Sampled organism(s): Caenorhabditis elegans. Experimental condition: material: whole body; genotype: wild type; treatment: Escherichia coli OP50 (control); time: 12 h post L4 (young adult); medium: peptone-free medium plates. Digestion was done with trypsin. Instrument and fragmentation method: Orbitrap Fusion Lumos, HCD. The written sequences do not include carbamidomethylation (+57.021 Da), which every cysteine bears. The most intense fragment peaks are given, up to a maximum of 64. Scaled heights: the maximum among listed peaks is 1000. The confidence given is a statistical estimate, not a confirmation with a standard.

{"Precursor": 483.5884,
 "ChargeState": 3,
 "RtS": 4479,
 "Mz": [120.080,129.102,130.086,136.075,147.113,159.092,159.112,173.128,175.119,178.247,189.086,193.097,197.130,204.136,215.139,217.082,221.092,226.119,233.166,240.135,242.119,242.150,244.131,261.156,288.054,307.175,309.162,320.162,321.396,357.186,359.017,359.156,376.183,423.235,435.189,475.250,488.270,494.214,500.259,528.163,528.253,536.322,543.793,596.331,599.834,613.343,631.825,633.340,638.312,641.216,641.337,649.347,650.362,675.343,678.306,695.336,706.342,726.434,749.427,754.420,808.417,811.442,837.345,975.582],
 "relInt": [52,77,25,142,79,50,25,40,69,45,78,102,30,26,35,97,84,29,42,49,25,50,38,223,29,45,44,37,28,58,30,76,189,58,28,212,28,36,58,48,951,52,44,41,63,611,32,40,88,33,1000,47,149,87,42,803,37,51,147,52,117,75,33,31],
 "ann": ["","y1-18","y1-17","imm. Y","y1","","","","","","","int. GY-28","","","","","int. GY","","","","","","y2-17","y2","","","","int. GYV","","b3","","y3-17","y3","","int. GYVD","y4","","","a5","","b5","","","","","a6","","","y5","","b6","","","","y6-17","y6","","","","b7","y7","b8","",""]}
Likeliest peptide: RAEGNLLGYVDNK
Confidence: near certain, 99%
Explained intensity: 72%
Bonds covered: 9 of 12
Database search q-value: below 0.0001
Precursor neutral mass: 1447.743 Da
Residues whose order the peaks leave open: R1-E3, G4-N5